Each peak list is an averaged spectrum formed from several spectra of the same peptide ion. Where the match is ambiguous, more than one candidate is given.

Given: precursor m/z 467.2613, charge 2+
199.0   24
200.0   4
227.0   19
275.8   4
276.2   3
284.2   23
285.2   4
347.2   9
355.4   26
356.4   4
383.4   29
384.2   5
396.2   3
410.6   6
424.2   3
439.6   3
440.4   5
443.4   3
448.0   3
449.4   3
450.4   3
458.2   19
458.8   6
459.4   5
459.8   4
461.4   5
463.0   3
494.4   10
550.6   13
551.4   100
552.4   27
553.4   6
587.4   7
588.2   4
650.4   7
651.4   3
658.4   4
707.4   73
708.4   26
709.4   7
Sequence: [Acetyl]-AIGVGFATR (99%)
Mods: acetylation on the N-terminus; Formula: C42H68N12O12; Calculated monoisotopic mass: 932.5080 Da; Stretches of unproven order: A1-I2, T8-R9
Assigned peaks:
a_2 199.0
b_2 227.0
y_2 276.2
b_3 284.2
y_3 347.2
b_4 383.4
b_4 isotope 384.2
b_5 440.4
precursor-H2O++ 458.2
y_4 494.4
y_5 551.4
y_5 isotope 552.4
b_6 587.4
y_6 650.4
y_6 isotope 651.4
b_7 658.4
y_7 707.4
y_7 isotope 708.4

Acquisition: Sample from Danio rerio. Fragment ions were generated by CID. Fragment m/z values are accurate only to about 0.5.